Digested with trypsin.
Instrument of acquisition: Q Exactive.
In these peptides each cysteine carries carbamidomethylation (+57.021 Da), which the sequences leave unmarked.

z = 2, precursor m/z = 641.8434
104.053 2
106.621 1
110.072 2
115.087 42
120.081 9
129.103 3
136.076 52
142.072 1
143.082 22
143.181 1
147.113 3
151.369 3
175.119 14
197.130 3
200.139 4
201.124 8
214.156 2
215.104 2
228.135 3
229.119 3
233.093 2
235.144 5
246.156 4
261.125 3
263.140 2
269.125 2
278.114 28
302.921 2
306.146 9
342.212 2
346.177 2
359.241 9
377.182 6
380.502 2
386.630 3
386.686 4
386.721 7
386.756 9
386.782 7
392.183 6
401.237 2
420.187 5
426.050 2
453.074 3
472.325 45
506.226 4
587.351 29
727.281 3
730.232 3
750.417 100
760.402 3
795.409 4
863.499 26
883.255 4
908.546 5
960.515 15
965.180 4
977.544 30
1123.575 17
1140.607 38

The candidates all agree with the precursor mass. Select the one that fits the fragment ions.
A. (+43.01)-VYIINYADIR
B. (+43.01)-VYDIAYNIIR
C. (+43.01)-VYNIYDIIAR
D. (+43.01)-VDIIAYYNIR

(+43.01)-VYNIYDIIAR, candidate C. Matched b and y ions: 5 for A, 5 for B, 12 for C and 3 for D.

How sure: strong
Fragment matches:
a1 115.087
immonium Y 136.076
b1 143.082
y1 175.119
int NI-CO 200.139
int DI-CO 201.124
int NI 228.135
int DI 229.119
y2 246.156
int YN 278.114
b2 306.146
y3-NH3 342.212
y3 359.241
int IYD 392.183
b3 420.187
y4 472.325
int NIYD 506.226
y5 587.351
y6 750.417
y7 863.499
y8-NH3 960.515
y8 977.544
y9-NH3 1123.575
y9 1140.607